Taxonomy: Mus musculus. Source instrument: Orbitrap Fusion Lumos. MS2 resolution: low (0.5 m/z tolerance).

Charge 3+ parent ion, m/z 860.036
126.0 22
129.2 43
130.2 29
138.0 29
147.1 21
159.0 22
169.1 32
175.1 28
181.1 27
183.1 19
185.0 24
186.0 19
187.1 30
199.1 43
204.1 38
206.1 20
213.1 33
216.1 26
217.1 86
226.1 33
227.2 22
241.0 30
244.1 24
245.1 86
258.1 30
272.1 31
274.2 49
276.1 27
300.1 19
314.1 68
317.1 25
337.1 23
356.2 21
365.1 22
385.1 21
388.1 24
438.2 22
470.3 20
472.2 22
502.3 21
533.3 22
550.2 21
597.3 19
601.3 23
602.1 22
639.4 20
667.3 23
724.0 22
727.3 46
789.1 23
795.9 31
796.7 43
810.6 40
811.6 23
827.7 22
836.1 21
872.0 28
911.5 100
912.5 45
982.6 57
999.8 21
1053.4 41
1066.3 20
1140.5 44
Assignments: 175.1 y1, 274.2 y2, 502.3 y4, 727.3 y6, 911.5 y8, 982.6 y9, 1053.4 y10, 1140.5 y11, 639.4 y12²⁺, 795.9 y15²⁺, 245.1 b2, 314.1 b3-H3PO4, 385.1 b4-H3PO4, 472.2 b5-H3PO4, 601.3 b6-H3PO4, 217.1 a2, 827.7 prec-H3PO4³⁺, 912.5 y8+i
Match: DES[Phospho]ASETSTPSEHSAAPSPQVEVR [0.50]; alternatively DESAS[Phospho]ETSTPSEHSAAPSPQVEVR [0.15]; alternatively DESASETST[Phospho]PSEHSAAPSPQVEVR [0.15]; alternatively DESASETS[Phospho]TPSEHSAAPSPQVEVR [0.05]
Precursor neutral mass: 2577.086 Da